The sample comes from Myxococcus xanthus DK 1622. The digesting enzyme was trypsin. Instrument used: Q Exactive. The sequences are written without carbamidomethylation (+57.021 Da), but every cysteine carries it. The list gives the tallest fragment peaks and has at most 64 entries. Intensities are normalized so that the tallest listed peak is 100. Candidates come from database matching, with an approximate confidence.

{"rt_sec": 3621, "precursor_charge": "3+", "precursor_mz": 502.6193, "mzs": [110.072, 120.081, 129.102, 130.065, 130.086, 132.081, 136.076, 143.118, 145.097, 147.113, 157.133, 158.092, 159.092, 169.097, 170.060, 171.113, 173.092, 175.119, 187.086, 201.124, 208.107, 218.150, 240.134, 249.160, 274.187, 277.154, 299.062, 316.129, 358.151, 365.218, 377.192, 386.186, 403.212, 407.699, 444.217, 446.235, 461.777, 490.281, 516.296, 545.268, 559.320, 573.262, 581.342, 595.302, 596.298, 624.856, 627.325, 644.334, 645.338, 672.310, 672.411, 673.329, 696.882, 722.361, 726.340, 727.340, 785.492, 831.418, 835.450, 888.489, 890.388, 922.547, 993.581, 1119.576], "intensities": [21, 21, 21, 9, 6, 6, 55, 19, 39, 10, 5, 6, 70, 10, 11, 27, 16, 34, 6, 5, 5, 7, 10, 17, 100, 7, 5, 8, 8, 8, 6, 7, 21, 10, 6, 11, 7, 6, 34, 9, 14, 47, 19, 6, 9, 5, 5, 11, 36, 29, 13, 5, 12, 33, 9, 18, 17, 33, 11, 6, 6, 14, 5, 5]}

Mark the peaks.
y(1) 175.119; y(2) 274.187; y(4) 446.235; y(5) 559.320; y(7) 785.492; y(8) 922.547; y(8)^2 461.777; y(9) 993.581; y(11)^2 581.342; y(12)^2 624.856; y(14)^2 696.882; b(2) 171.113; y(1)-17 158.092; b(3)-18 240.134; a(2) 143.118; int. PAAH 377.192; int. PAAHL 490.281; imm(H) 110.072

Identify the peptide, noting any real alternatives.
  LGSSPAAHLLLGDVR, 0.99

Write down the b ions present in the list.
b2.